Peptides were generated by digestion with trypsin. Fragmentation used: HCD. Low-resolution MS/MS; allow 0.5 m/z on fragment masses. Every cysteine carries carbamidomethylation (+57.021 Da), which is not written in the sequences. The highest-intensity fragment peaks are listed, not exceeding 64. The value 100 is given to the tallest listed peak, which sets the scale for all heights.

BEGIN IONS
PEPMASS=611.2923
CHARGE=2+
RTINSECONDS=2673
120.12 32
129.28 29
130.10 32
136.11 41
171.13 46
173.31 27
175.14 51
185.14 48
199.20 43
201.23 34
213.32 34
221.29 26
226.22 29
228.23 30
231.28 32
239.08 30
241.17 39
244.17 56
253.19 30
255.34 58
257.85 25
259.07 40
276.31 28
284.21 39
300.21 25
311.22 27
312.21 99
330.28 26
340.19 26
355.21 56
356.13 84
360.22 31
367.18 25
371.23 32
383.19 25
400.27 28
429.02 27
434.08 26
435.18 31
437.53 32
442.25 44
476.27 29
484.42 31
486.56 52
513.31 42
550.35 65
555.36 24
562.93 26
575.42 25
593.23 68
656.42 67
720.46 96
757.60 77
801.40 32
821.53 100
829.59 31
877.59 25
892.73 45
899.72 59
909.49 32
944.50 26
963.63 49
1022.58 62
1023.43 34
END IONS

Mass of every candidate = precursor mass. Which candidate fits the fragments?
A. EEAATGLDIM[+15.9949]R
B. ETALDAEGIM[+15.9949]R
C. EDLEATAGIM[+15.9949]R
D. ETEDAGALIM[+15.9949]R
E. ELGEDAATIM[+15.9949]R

The answer is A. Matched b and y ions by option: 10 for A, 4 for B, 3 for C, 4 for D and 4 for E.

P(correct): 0.99
Identified fragments: y(1) at 175.14 | a(2) at 231.28 | b(2)-18 at 241.17 | b(2) at 259.07 | b(3)-18 at 312.21 | b(3) at 330.28 | b(4)-18 at 383.19 | y(3) at 435.18 | y(4) at 550.35 | y(6) at 720.46 | y(7) at 821.53 | y(8) at 892.73 | y(9) at 963.63